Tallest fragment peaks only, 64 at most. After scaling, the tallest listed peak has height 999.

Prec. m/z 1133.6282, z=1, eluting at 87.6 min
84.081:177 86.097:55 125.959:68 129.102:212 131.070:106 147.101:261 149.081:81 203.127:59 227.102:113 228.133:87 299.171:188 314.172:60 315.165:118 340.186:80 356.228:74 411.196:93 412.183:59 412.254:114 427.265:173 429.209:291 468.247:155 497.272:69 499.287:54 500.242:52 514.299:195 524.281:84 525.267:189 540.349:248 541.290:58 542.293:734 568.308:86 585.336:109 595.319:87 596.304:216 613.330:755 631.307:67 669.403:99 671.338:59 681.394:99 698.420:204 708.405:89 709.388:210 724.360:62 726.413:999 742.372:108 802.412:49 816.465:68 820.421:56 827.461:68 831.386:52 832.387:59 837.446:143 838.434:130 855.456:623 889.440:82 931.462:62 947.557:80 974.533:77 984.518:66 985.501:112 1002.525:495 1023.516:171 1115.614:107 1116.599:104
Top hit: GEKNIAIEFL (prob. 90%)
Mods: none
Chemical formula: C52H84N12O16
Calculated monoisotopic mass: 1132.6128 Da
Error: +7.1 ppm
Share of listed intensity explained: 71%
Bond coverage: 8 of 9
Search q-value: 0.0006
Neutral mass: 1132.621 Da
Order not fixed by the main ion series: G1-E2
Fragment assignments: {"84.081": "immonium K-17", "86.097": "immonium L/I", "228.133": "internal NI", "299.171": "internal NIA", "314.172": "internal AIE", "315.165": "b3", "356.228": "internal KNI", "412.254": "internal NIAI", "427.265": "internal KNIA", "429.209": "b4", "514.299": "a5", "524.281": "b5-18", "525.267": "b5-17", "542.293": "b5", "585.336": "a6", "595.319": "b6-18", "596.304": "b6-17", "613.330": "b6", "698.420": "a7", "708.405": "b7-18", "709.388": "b7-17", "726.413": "b7", "827.461": "a8", "837.446": "b8-18", "838.434": "b8-17", "855.456": "b8", "947.557": "y8", "974.533": "a9", "984.518": "b9-18", "985.501": "b9-17", "1002.525": "b9", "1115.614": "parent-18", "1116.599": "parent-17"}

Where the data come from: Sample origin: Homo sapiens. The study asks how the aminopeptidase ERAP2 shapes the peptide repertoire presented by HLA-B*40:02, an MHC class I allele linked to ankylosing spondylitis. HLA-B*40:02-bound peptides from wild-type and CRISPR ERAP2-knockout C1R-B*40:02 transfectant cells were compared by label-free quantitative LC-MS/MS, with three independent preparations per cell line. Data were acquired on peptides that had not been treated with a protease. Instrument = Q Exactive; fragmentation = HCD.